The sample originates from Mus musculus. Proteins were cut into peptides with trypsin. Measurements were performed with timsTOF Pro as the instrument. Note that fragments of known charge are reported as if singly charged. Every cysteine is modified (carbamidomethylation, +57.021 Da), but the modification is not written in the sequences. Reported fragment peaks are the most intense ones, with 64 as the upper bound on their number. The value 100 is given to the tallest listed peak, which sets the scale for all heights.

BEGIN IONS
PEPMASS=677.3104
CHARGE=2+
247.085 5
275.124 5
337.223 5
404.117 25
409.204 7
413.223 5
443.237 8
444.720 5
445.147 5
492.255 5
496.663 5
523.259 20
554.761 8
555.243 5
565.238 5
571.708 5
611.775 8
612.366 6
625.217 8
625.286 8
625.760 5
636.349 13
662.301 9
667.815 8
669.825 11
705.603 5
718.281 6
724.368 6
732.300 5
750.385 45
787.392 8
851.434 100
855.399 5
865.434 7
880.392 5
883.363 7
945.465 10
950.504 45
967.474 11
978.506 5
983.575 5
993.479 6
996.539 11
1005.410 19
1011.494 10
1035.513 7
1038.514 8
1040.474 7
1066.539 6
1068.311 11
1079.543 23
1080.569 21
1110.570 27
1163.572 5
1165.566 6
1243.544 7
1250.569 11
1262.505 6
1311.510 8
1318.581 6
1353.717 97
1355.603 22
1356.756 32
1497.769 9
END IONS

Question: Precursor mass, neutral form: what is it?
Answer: 1352.606 Da, from (m/z − 1.00728) × 2.

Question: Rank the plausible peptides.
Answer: NCEVTNLNAYR, 0.99

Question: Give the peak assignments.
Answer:
247.085 a2+
404.117 b3+
523.259 y4+
611.775 y10-NH3++
636.349 y5+
718.281 b6+
750.385 y6+
851.434 y7+
950.504 y8+
1079.543 y9+

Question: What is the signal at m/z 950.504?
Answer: m/z 950.504 is identified as y8+, representing the last 8 residues (VTNLNAYR), charge 1+.

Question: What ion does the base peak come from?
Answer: m/z 851.434 represents y7+, namely the last 7 residues (TNLNAYR), charge 1+.